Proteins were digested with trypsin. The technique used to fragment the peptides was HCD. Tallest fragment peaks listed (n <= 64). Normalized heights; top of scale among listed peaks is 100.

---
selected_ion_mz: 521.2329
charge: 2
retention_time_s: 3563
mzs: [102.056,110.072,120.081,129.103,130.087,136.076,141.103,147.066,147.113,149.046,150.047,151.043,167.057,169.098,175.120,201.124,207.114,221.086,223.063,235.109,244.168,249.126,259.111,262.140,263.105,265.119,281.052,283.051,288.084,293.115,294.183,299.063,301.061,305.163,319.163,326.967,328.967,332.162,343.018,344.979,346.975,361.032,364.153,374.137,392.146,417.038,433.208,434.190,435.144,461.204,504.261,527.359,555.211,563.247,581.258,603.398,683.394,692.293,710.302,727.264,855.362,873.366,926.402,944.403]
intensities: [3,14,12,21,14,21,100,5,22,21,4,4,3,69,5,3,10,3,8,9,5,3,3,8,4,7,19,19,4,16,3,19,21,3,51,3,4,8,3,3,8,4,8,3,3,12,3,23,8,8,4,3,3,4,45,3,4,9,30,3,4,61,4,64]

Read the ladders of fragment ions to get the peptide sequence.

Precursor m/z 521.2329 at 2+ works out to 1040.451 Da neutral mass.

The y series goes from the C-terminus, and its starting value is water plus a proton (19.018):
y1 147.113: +128.095 = K
y2 262.140: +115.027 = D
y3 319.163: +57.023 = G
y4 434.190: +115.027 = D
y5 581.258: +147.068 = F
y6 710.302: +129.044 = E
y7 873.366: +163.064 = Y
y8 944.403: +71.037 = A
MH+ - last y ion: 97.06 = P

The b-ion series, read from the N-terminus, with a start of 1.007 (one proton):
b2 169.098: +168.091 = maybe A + P; order not shown
b3 332.162: +163.064 = Y
b4 461.204: +129.042 = E

Peptide matched to the spectrum: PAYEFDGDK, computed mass 1040.445 Da.

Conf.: 0.99
Marked peaks:
102.056,immonium E
120.081,immonium F
129.103,y_1-H2O
130.087,y_1-NH3
136.076,immonium Y
141.103,a_2
147.113,y_1
169.098,b_2
207.114,internal-AY-CO
235.109,internal-AY
262.140,y_2
263.105,internal-FD
265.119,internal-YE-CO
288.084,internal-DGD
293.115,internal-YE
319.163,y_3
332.162,b_3
364.153,internal-AYE
374.137,internal-EFD-H2O
392.146,internal-EFD
433.208,a_4
434.190,y_4
461.204,b_4
555.211,internal-YEFD
563.247,y_5-H2O
581.258,y_5
692.293,y_6-H2O
710.302,y_6
855.362,y_7-H2O
873.366,y_7
944.403,y_8